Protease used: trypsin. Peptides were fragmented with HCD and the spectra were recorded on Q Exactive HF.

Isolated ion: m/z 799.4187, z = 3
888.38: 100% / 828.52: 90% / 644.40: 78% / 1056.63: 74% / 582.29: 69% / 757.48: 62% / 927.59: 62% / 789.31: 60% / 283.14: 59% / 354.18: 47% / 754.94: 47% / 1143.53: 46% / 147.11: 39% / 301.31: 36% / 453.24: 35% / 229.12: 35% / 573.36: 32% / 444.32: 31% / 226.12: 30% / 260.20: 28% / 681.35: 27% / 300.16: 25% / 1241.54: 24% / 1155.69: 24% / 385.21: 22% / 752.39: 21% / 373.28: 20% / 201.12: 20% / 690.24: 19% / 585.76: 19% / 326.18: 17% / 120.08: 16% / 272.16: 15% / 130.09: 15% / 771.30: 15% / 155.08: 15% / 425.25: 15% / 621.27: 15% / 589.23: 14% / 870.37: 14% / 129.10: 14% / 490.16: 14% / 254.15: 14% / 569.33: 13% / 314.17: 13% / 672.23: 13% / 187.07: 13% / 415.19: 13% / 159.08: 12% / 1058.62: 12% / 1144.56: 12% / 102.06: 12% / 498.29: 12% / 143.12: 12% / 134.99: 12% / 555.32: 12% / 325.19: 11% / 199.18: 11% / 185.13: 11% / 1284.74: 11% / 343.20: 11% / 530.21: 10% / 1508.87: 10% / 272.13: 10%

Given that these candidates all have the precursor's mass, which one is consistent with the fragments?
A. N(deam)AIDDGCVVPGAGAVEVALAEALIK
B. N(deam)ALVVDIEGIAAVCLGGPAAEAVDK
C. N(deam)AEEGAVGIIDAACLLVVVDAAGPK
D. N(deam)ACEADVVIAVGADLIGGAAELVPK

Chosen: A (N(deam)AIDDGCVVPGAGAVEVALAEALIK). Matching the b and y ions to the spectrum gives 21 for A, 4 for B, 2 for C and 4 for D.

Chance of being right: 99%
Fragment ions: Imm-E 102.06, y1-H2O 129.10, y1-NH3 130.09, y1 147.11, internal PG 155.08, a2 159.08, internal AI 185.13, b2 187.07, internal ID-CO 201.12, internal PGA 226.12, internal ID 229.12, internal VPG 254.15, y2 260.20, internal AEA 272.13, a3 272.16, internal PGAG 283.14, b3 300.16, internal LAE 314.17, internal VPGA 325.19, internal PGAGA 354.18, y3 373.28, internal ALAE 385.21, b4 415.19, y4 444.32, internal PGAGAV 453.24, b5 530.21, y5 573.36, y6 644.40, b7-H2O 672.23, b7 690.24, y16++ 754.94, y7 757.48, b8-H2O 771.30, b8 789.31, y8 828.52, b9-H2O 870.37, b9 888.38, y9 927.59, y10 1056.63, y11 1155.69, b14 1241.54, y16 1508.87